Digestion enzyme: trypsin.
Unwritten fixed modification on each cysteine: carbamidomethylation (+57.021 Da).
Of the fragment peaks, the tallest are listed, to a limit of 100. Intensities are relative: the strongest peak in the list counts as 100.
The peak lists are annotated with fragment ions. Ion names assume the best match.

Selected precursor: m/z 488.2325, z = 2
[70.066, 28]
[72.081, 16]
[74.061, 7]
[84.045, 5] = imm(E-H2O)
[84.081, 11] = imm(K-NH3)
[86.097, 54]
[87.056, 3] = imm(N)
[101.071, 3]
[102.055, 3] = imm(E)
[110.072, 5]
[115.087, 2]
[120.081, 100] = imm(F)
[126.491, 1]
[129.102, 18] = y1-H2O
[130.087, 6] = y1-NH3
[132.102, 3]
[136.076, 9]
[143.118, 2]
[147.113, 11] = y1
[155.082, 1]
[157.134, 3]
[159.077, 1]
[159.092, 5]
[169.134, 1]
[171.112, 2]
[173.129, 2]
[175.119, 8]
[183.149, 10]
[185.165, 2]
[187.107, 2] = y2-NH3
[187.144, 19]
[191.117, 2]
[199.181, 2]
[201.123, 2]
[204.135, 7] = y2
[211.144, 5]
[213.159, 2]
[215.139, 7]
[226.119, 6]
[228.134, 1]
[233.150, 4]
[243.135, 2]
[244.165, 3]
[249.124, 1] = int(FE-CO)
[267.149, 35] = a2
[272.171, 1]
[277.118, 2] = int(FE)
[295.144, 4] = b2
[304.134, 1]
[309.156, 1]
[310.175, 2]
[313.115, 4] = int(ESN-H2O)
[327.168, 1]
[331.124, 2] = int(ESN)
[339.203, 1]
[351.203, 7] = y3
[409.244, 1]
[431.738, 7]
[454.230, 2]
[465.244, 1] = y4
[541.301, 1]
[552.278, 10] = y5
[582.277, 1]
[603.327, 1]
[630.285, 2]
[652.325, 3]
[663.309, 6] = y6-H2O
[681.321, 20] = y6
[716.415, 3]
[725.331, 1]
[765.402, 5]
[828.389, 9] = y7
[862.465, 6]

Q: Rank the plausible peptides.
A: FFESNFGK
Assignment confidence: 0.99
Alternatives: none in contention

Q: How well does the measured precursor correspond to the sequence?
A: The mass error is +0.7 ppm, as the calculated m/z is 488.2322.

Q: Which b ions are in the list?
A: b2.

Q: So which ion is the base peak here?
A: Peak at m/z 120.081, assigned imm(F): the immonium ion of phenylalanine.